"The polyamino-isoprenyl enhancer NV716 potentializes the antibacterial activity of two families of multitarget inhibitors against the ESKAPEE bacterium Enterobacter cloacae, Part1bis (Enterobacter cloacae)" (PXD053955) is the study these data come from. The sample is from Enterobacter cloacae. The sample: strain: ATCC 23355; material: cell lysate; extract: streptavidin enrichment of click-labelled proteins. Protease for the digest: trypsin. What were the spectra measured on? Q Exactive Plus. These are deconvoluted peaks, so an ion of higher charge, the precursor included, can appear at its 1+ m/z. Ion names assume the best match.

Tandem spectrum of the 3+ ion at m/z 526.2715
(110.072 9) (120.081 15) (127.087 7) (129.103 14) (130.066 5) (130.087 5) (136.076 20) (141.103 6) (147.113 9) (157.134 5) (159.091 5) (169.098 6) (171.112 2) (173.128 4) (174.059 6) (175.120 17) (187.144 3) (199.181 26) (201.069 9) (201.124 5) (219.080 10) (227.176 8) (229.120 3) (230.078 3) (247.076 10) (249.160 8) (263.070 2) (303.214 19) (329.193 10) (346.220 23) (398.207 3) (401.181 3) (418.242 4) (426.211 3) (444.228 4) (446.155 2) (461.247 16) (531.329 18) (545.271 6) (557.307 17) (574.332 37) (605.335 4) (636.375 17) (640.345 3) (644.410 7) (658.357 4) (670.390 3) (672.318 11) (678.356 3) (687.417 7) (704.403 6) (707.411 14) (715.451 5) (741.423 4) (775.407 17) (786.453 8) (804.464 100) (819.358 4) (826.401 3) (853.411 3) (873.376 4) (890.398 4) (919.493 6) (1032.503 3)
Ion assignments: y1 +R = 175.120, y2 +K[+43.0058] = 346.220, y3 +D = 461.247, y4 +I = 574.332, y5 +I = 687.417, b2 +LL = 227.176, b6 = 672.318, b7 +M[+15.9949] = 819.358, b8 +A = 890.398, y2-NH3 = 329.193, y4-NH3 = 557.307, y5-NH3 = 670.390, y6-NH3 = 741.423, b8-CH4SO = 826.401, b8-NH3 = 873.376, a2 = 199.181, int NDTD = 446.155
Rank 1: LLNDTDM[+15.9949]AIIDK[+43.0058]R (0.90)
Modifications: oxidation on M7 and carbamylation on K12
Elemental formula: C65H113N19O24S
Calculated mass: 1575.7927 Da
Error: +0.0 ppm
Explained intensity: 31%
Species: Enterobacter cloacae
Order not shown by the fragments: N3-D6